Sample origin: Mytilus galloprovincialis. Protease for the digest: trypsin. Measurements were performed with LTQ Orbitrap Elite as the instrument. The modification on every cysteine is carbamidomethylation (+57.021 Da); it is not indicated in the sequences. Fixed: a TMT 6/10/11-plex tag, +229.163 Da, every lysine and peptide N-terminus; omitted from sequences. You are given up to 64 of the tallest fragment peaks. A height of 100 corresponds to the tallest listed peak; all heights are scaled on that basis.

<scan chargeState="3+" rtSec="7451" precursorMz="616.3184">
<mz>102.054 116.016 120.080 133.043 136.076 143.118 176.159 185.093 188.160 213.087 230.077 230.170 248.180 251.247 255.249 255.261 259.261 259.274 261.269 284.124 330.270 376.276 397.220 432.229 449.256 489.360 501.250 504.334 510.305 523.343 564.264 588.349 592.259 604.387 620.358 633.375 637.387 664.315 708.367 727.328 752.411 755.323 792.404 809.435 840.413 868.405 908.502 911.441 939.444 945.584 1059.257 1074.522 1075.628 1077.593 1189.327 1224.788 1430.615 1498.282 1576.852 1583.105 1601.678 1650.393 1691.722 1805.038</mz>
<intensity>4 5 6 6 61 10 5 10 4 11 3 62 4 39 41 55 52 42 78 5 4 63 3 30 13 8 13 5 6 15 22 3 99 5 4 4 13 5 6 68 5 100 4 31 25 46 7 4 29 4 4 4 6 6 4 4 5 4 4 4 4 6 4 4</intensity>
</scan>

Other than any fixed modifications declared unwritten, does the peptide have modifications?
No modifications to list.

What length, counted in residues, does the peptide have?
12 residues.

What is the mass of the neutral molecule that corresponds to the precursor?
Multiplying (m/z − 1.00728) by 3 gives a neutral mass of 1845.933 Da.

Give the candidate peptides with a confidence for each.
SDCYLAVGDNFK [high, 99%]

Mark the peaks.
376.276 -> y1 +K, 523.343 -> y2 +F, 637.387 -> y3 +N, 752.411 -> y4 +D, 809.435 -> y5 +G, 908.502 -> y6 +V, 708.367 -> y10++, 432.229 -> b2 +SD, 592.259 -> b3 +C, 755.323 -> b4 +Y, 868.405 -> b5 +L, 939.444 -> b6 +A, 620.358 -> y3-NH3, 792.404 -> y5-NH3, 564.264 -> a3, 727.328 -> a4, 840.413 -> a5, 230.077 -> internal DN, 120.080 -> F immonium, 133.043 -> C(cam) immonium, 136.076 -> Y immonium, 230.170 -> cleaved tag

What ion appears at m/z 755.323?
That peak, m/z 755.323, is b4: the first 4 residues (SDCY), charge 1+.

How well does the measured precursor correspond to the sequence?
Using the theoretical m/z of 616.3185, one obtains an error of -0.2 ppm.